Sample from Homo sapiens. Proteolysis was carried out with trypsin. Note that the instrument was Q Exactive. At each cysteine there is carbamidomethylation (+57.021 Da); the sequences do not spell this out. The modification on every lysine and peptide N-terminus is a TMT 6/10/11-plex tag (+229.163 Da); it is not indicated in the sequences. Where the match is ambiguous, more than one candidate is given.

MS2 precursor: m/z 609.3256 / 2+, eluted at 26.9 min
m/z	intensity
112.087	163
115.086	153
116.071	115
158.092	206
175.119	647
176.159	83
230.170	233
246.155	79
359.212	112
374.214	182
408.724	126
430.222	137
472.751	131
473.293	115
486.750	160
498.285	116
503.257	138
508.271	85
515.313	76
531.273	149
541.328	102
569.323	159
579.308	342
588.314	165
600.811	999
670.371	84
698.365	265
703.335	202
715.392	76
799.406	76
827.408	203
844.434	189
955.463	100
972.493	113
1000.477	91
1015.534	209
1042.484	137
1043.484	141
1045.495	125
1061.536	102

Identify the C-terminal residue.
Residue: arginine (R).

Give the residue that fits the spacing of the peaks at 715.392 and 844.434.
The difference is 129.042, which corresponds to glutamate (E), residue mass 129.043.

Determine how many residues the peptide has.
Peptide length = 8 residues.

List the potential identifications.
  ERAEEQAR (0.99)

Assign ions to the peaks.
600.81 [prec-NH3 2+], 175.12 [y1], 698.37 [b4-NH3], 230.17 [tag ion], 158.09 [y1-NH3], 827.41 [b5-NH3], 703.34 [y6], 844.43 [b5], 374.21 [y3], 112.09 [imm. R-NH3], 486.75 [b6 2+], 569.32 [b3-NH3], 503.26 [y4], 430.22 [y7 2+], 498.29 [b2-NH3], 972.49 [b6], 359.21 [b1], 955.46 [b6-NH3], 246.16 [y2], 515.31 [b2], 715.39 [b4]

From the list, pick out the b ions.
b1, b2, b4, b5 and b6.

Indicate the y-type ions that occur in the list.
y1, y2, y3, y4, y6 and y7.

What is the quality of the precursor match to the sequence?
The error is +0.3 ppm relative to the theoretical m/z of 609.3254.